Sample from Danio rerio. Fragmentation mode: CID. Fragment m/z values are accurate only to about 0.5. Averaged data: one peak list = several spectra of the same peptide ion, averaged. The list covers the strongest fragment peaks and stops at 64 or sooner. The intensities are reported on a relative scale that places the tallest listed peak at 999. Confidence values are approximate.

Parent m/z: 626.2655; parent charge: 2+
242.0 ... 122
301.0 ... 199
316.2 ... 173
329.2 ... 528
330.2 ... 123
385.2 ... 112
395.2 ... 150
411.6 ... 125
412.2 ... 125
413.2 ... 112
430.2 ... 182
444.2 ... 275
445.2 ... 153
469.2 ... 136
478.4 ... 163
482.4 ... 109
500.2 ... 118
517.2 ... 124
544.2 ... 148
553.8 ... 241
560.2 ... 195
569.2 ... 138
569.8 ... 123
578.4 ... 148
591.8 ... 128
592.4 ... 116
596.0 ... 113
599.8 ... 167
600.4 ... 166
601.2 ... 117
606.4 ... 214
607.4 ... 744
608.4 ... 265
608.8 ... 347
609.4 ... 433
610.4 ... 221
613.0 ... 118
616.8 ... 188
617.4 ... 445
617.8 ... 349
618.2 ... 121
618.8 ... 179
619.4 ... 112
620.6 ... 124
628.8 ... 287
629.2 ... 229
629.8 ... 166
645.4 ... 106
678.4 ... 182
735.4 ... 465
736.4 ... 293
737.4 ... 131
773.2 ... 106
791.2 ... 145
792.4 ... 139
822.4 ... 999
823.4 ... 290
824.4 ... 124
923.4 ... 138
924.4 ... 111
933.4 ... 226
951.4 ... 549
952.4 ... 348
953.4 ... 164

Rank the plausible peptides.
* NGEESGAYDGPR (prob. 99%)

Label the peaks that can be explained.
822.4 is y8, 607.4 is y5, 951.4 is y9, 329.2 is y3, 735.4 is y7, 617.4 is parent-H2O++, 952.4 is y9 13C, 823.4 is y8 13C, 444.2 is y4, 608.4 is y5 13C, 933.4 is y9-H2O, 301.0 is b3, 430.2 is b4, 678.4 is y6, 923.4 is b9, 412.2 is b4-H2O, 517.2 is b5, 500.2 is b5-NH3

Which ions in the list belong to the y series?
y3, y4, y5, y6, y7, y8 and y9.